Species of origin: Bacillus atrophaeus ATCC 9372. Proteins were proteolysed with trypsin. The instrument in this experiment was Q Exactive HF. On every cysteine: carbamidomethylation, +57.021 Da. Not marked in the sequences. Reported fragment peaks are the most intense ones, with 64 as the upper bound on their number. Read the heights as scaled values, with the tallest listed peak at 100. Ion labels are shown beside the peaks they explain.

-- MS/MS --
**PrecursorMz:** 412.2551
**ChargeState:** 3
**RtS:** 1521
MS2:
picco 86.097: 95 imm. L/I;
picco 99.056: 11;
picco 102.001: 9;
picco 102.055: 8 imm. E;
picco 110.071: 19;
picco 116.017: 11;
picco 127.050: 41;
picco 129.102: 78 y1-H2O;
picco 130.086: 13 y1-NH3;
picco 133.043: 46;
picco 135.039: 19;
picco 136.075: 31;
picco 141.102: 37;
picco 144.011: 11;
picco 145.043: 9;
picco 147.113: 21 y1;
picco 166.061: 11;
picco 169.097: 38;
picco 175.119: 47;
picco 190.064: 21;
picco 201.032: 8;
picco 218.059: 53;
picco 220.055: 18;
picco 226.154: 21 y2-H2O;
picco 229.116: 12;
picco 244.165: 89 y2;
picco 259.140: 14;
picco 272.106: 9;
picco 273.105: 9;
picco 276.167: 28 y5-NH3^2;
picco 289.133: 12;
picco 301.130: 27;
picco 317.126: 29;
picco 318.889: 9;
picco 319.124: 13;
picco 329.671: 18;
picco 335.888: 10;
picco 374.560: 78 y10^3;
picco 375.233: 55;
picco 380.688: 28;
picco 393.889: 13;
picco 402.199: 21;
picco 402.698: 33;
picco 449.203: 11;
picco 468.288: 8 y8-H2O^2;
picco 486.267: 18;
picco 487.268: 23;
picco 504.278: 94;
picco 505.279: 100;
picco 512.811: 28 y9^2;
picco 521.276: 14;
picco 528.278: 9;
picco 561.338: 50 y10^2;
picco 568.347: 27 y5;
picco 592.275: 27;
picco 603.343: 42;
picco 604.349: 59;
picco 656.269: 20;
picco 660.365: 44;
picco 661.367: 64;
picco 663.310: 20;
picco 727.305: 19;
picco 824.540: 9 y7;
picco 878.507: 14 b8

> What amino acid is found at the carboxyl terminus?
Residue: lysine (K).

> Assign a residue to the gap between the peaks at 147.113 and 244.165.
The observed gap, 97.052, agrees with the residue mass of proline (P), 97.053.

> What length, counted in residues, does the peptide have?
11 residues.

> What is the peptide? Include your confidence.
* IPAEKKPNIPK (prob. 0.99)
Probably mixed in: CGVEVTR (2+, m/z 410.70): y1 175.119, b2 218.059, b3 317.126, y3 375.233, y4 504.278, y5 603.343, y6 660.365